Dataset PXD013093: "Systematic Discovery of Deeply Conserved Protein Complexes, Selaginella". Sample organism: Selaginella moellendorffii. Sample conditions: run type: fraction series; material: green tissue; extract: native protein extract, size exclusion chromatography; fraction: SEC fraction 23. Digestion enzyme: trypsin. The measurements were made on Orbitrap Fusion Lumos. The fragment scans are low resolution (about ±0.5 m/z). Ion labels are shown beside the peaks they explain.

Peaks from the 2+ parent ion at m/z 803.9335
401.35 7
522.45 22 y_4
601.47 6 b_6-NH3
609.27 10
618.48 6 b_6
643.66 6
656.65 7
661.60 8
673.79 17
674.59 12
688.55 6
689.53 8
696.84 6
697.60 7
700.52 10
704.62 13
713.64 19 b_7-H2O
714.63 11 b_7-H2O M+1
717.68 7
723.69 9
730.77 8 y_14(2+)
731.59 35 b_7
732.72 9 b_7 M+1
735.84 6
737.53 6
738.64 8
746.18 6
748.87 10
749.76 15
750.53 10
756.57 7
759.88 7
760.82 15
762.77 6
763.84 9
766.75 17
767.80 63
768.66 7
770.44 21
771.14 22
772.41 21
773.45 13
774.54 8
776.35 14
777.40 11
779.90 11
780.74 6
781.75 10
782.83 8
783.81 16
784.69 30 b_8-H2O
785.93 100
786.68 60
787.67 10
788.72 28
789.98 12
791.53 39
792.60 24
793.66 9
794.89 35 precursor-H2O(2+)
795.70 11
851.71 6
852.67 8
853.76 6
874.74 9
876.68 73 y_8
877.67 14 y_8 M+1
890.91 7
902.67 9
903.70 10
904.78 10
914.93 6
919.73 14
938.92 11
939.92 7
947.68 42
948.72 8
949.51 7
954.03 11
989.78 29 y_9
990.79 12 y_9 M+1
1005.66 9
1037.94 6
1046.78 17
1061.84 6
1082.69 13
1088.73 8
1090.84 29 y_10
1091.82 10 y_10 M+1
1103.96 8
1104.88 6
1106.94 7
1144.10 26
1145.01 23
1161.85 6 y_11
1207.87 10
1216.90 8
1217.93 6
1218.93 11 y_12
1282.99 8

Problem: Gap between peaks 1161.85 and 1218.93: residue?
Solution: Gap of 57.08 observed, consistent with residue mass 57.02 for glycine (G).

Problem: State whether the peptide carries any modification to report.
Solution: Modifications to report: none.

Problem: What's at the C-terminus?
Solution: It is arginine (R).

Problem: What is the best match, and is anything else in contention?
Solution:
#1 FLQGATLAPADYIAR (99%)